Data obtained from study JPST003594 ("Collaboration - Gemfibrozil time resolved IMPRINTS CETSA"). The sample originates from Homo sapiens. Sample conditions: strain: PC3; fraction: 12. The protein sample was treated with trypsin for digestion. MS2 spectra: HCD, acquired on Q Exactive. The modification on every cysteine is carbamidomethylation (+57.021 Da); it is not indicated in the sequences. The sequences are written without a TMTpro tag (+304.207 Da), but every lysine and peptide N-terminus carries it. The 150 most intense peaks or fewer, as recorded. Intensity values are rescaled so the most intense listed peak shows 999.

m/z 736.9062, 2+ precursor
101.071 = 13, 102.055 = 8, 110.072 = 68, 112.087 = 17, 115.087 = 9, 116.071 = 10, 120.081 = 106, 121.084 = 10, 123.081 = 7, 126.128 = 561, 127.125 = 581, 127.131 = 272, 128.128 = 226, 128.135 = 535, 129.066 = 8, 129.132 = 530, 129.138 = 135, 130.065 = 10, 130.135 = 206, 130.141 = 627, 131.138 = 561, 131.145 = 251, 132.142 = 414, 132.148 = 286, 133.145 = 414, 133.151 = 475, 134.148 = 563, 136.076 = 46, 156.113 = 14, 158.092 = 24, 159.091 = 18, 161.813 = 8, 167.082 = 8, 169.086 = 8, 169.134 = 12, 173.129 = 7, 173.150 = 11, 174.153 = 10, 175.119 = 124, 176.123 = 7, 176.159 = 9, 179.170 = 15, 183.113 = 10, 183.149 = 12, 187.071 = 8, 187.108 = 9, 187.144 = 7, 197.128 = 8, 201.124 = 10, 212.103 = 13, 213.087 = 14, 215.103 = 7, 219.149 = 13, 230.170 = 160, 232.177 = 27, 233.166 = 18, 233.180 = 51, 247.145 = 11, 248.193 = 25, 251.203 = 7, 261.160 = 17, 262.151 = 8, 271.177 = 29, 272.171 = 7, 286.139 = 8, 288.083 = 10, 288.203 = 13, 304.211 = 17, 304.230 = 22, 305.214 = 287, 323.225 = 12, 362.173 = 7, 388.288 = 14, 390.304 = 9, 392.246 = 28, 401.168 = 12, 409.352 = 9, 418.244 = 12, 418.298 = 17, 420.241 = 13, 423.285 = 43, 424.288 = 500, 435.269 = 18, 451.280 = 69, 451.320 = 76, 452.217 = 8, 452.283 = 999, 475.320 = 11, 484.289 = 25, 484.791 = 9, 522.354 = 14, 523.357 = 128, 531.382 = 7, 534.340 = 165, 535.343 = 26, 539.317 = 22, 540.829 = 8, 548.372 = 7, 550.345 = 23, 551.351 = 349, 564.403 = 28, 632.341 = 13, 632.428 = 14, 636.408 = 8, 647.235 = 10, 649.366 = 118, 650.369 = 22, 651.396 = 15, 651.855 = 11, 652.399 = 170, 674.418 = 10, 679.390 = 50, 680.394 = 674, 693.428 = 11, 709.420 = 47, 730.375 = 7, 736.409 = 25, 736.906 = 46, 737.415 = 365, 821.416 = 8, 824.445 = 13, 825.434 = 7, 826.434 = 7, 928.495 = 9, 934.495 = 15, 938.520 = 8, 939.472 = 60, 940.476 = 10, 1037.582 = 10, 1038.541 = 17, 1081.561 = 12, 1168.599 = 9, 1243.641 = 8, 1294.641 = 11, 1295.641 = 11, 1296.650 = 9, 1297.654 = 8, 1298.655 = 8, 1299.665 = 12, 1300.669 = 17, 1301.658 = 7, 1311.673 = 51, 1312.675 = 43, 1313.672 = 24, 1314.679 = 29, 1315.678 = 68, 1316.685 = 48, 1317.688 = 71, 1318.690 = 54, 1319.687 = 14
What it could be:
1. SFLGDDVFLR, confident
Mass error: -1.2 ppm; Intensity explained: 62%; Backbone bonds with an ion: 9 of 9; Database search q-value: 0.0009; Source protein: Glycogen phosphorylase, liver form (PYGL, P06737); Organism: Homo sapiens; Residues whose order the peaks leave open: none
Labelled peaks:
130.141 reporter ion
127.125 reporter ion
134.148 reporter ion
131.138 reporter ion
126.128 reporter ion
128.135 reporter ion
129.132 reporter ion
133.151 reporter ion
133.145 reporter ion
132.142 reporter ion
305.214 whole tag
132.148 reporter ion
127.131 reporter ion
131.145 reporter ion
128.128 reporter ion
130.135 reporter ion
652.399 b3
534.340 y4
129.138 reporter ion
175.119 y1
649.366 y5
120.081 imm. F
939.472 b6
709.420 b4
736.906 prec^2+
271.177 y2-NH3
392.246 b1
535.343 y4 isotope
158.092 y1-NH3
650.369 y5 isotope
539.317 b2
435.269 y3
1038.541 b7
112.087 imm. R-NH3
934.495 y8
824.445 b5
632.341 y5-NH3
288.203 y2
1081.561 y9
418.244 y3-NH3
940.476 b6 isotope
121.084 imm. F isotope
821.416 y7
176.123 y1 isotope